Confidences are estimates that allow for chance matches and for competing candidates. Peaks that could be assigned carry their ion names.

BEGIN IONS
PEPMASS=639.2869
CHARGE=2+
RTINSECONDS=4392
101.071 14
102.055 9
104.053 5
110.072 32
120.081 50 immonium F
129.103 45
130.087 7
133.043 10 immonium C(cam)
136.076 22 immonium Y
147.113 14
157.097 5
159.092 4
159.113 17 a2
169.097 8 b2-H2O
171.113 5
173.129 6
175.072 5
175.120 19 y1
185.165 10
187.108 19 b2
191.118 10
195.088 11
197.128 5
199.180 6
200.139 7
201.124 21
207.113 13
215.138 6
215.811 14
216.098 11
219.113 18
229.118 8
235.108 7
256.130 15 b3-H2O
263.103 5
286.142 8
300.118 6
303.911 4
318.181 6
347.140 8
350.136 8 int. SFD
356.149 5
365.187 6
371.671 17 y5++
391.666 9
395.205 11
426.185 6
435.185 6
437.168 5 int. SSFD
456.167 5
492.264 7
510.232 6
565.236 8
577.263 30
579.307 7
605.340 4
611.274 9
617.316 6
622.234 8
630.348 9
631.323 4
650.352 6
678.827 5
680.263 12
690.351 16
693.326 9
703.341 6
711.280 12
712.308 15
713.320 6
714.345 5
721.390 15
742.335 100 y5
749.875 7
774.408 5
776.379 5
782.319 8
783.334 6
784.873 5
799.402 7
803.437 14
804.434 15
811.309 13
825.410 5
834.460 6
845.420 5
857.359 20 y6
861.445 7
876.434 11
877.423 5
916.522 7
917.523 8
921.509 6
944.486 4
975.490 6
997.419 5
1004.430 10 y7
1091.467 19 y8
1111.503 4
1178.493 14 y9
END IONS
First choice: VSSFDPC(+57.02)FYR
Reliability: high
Modified residues: carbamidomethylation on C7
Chemical formula: C58H80N14O17S
Mass error: +3.6 ppm
Matched intensity: 32%
Bonds covered: 6 of 9
Likely co-fragmented peptide: HC(+57.02)ASPSAASQLILPDSMK (3+, m/z 638.31): 147.113 is y1 | 365.187 is y3 | 456.167 is b4 | 577.263 is y5 | 690.351 is y6 | 803.437 is y7 | 916.522 is y8 | 997.419 is b10

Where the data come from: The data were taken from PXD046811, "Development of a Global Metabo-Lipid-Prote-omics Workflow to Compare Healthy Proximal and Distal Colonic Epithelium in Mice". The biological material was derived from Mus musculus. The sample: genotype: wild type; health: healthy. Proteolysis was carried out with trypsin. Acquisition: HCD on Q Exactive HF-X.